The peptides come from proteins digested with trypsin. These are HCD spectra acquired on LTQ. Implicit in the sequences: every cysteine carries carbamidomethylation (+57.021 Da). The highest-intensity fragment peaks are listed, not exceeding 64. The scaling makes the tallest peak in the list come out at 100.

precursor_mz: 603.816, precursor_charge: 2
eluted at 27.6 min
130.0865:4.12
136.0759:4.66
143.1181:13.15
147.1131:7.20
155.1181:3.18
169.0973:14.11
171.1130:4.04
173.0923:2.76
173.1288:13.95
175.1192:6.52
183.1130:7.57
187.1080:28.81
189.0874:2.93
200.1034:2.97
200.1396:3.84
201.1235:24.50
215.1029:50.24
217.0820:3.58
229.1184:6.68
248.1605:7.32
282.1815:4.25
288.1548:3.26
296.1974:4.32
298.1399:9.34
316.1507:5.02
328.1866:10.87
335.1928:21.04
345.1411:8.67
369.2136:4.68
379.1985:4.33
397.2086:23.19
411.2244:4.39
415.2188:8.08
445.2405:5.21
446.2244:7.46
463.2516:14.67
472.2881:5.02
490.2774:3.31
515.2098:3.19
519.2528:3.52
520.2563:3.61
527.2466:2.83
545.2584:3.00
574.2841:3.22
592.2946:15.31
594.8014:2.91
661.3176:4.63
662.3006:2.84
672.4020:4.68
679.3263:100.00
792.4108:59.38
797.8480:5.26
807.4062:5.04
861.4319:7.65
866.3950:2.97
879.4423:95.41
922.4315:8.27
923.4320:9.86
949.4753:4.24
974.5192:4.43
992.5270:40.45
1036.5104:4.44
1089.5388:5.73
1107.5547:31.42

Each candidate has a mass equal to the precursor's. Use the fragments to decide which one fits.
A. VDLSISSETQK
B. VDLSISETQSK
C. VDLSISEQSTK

Chosen: C (VDLSISEQSTK).

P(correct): 99%
Fragment assignments:
147.1131 → y1
248.1605 → y2
335.1928 → y3
463.2516 → y4
592.2946 → y5
679.3263 → y6
792.4108 → y7
879.4423 → y8
992.5270 → y9
1107.5547 → y10
215.1029 → b2
328.1866 → b3
415.2188 → b4
130.0865 → y1-17
445.2405 → y4-18
446.2244 → y4-17
574.2841 → y5-18
661.3176 → y6-18
662.3006 → y6-17
861.4319 → y8-18
974.5192 → y9-18
1089.5388 → y10-18
397.2086 → b4-18
187.1080 → a2
173.1288 → internal LS-28
183.1130 → internal LS-18
189.0874 → internal ST
201.1235 → internal LS
217.0820 → internal SE
229.1184 → internal DL
288.1548 → internal SIS
298.1399 → internal DLS-18
316.1507 → internal DLS
345.1411 → internal SEQ